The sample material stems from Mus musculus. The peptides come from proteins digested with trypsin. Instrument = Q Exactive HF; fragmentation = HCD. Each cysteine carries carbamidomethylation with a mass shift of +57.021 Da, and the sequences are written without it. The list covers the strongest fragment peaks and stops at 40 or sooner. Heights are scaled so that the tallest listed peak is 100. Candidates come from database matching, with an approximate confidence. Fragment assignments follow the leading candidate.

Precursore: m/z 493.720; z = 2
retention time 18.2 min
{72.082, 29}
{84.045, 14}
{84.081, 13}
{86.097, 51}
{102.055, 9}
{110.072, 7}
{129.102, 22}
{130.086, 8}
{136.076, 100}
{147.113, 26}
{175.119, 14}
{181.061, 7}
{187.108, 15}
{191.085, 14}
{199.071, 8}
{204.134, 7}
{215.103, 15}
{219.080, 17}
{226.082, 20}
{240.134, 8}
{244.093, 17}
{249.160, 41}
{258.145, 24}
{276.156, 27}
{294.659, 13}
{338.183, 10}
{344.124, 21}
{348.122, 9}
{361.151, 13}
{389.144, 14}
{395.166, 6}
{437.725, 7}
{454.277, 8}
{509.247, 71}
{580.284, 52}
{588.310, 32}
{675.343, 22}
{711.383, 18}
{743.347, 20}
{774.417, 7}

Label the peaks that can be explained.
175.119 y1; 338.183 y2; 509.247 y4; 580.284 y5; 743.347 y6; 244.093 b2; 226.082 b2-H2O; 389.144 b3-H2O; 102.055 a1; 84.045 Imm-E-H2O; 136.076 Imm-Y

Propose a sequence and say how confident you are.
ENYAGNYR
Estimated confidence: very high
Not ruled out: n/a

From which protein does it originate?
Myosin-binding protein C, slow-type (Mybpc1, A0A571BEN1), residues 121 to 128.

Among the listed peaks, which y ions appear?
y1, y2, y4, y5 and y6.